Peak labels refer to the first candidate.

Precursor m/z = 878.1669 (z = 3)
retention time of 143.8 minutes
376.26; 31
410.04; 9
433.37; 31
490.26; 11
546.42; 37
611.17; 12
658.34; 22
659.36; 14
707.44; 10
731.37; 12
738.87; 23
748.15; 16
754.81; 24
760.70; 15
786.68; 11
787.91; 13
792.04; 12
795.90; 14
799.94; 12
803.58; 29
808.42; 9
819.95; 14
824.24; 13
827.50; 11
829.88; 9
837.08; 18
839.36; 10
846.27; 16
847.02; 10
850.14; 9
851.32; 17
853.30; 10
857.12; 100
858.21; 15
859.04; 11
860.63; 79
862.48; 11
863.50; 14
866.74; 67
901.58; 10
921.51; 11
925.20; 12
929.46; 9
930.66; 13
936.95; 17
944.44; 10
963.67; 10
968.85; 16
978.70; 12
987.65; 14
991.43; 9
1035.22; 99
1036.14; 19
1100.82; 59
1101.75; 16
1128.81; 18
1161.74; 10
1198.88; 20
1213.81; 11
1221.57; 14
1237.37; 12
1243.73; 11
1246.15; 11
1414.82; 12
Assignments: 376.26 -> y1 +K[TMT6plex] | 433.37 -> y2 +G | 546.42 -> y3 +L | 760.70 -> y5 +TI | 658.34 -> b11^2+ | 1414.82 -> b12 +V | 901.58 -> b16^2+ | 936.95 -> b17^2+ +A | 987.65 -> b18^2+ +T | 1100.82 -> b20^2+ +IL | 978.70 -> b18-H2O^2+ | 1035.22 -> b19-H2O^2+
Possible sequences:
1. [TMT6plex]-ILQ[Deamidated]SVSGSEAIVTNDGATILGK[TMT6plex] (0.50)
2. [TMT6plex]-ILQSVSGSEAIVTN[Deamidated]DGATILGK[TMT6plex] (0.25)

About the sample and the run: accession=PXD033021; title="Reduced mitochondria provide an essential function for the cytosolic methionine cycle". This one is from Paratrimastix pyriformis. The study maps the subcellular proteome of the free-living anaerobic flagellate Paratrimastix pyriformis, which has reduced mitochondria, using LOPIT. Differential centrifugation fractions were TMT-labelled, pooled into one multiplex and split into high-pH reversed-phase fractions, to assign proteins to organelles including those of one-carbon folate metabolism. Sample details: material: cells; tmt channels: differential centrifugation subcellular fractions (LOPIT). The proteins were cleaved with trypsin. MS2 spectra: CID, acquired on Orbitrap Fusion. Low-resolution MS/MS; allow 0.5 m/z on fragment masses.